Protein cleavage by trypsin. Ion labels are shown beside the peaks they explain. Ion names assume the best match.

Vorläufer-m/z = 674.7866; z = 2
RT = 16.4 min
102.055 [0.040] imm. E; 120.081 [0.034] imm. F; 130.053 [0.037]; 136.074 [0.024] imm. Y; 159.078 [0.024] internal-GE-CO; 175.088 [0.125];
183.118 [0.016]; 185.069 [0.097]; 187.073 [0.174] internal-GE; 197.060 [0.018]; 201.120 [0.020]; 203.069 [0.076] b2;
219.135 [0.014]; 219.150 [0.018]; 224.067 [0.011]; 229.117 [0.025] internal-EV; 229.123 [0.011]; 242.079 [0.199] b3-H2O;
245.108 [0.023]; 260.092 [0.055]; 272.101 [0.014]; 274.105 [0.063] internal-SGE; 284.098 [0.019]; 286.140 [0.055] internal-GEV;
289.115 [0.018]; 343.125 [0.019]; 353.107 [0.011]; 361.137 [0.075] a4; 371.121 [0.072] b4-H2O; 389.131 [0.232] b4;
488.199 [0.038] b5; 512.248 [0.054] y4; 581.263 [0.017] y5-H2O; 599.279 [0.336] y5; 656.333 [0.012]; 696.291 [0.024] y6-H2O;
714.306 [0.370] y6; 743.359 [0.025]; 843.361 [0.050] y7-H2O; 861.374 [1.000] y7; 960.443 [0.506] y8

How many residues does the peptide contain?
12 residues in total.

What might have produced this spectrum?
DSGEVFDSSYSR, probability 99%

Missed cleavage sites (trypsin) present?
Zero.

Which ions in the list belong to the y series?
y4, y5, y6, y7 and y8.

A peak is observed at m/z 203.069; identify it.
The ion b2 gives the peak at m/z 203.069; it corresponds to the first 2 residues (DS), charge 1+.

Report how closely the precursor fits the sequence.
The m/z should be 674.7862 in theory, so the error is +0.6 ppm.